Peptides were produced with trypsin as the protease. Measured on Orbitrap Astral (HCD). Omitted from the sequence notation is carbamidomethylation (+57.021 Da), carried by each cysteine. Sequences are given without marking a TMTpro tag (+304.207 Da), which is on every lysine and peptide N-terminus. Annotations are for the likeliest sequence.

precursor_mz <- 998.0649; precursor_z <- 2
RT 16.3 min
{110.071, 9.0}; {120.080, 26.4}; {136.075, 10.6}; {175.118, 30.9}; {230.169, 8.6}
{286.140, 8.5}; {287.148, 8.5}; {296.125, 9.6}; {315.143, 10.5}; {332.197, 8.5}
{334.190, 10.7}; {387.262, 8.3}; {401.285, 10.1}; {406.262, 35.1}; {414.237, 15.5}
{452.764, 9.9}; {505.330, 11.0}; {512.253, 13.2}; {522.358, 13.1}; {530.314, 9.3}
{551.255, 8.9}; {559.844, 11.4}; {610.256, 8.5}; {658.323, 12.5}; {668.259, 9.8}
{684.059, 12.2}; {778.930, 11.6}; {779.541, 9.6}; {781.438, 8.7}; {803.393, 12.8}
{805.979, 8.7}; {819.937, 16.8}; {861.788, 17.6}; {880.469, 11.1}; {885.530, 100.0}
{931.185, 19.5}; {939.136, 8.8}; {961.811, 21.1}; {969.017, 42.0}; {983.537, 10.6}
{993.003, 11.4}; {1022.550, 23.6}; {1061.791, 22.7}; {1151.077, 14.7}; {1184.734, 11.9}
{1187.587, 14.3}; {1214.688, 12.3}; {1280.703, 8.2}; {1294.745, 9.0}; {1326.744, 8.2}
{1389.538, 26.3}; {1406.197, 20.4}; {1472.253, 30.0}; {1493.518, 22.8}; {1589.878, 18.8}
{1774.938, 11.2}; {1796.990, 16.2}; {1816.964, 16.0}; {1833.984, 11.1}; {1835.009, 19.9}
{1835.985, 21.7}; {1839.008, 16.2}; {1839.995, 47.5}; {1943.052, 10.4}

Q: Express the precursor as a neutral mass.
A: Take the m/z, subtract 1.00728, multiply what remains by 2, and you get 1994.115 Da.

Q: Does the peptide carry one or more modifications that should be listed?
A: No.

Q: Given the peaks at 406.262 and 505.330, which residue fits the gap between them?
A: The residue matching the gap of 99.068 is valine (V), residue mass 99.068.

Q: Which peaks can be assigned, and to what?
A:
| m/z | ion |
|---|---|
| 175.118 | y1+ |
| 401.285 | y3+ |
| 885.530 | y7+ |
| 1214.688 | y10+ |
| 1589.878 | y13+ |
| 406.262 | b1+ |
| 505.330 | b2+ |
| 781.438 | b4+ |
| 1280.703 | b9+ |
| 983.537 | y8-NH3+ |
| 286.140 | internal DIG |
| 120.080 | F immonium |

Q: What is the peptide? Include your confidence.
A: TVFETLDIGWQLLR
Est. probability: 99%
Not ruled out: none